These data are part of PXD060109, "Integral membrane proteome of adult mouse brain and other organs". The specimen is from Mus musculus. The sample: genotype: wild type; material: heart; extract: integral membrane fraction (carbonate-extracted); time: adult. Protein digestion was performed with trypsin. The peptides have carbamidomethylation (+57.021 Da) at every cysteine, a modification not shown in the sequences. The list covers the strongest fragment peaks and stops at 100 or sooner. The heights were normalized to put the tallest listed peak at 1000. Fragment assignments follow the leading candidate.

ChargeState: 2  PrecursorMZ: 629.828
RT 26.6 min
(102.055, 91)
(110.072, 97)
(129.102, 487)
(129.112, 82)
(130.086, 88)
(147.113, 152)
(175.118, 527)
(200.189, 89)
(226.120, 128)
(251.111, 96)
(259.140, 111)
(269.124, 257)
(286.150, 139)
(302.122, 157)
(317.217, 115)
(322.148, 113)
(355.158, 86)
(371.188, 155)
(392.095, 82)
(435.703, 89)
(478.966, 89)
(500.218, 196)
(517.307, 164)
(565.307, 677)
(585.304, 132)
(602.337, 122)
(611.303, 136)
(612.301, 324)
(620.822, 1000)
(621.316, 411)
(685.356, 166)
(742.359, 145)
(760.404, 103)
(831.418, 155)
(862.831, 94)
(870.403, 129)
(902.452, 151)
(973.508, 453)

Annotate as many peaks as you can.
620.822	parent-H2O++
565.307	y10++
175.118	y1+
973.508	y9+
621.316	parent-NH3++
269.124	b2-NH3+
517.307	y4+
371.188	EQL internal
831.418	y7+
902.452	y8+
742.359	b7+
286.150	b2+
870.403	b8+
259.140	y2-NH3+
760.404	y6+
102.055	a1+
435.703	b8++
129.112	immonium R

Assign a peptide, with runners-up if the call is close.
ERAAANEQLTR, 99%

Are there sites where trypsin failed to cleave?
It contains 1, located after R2.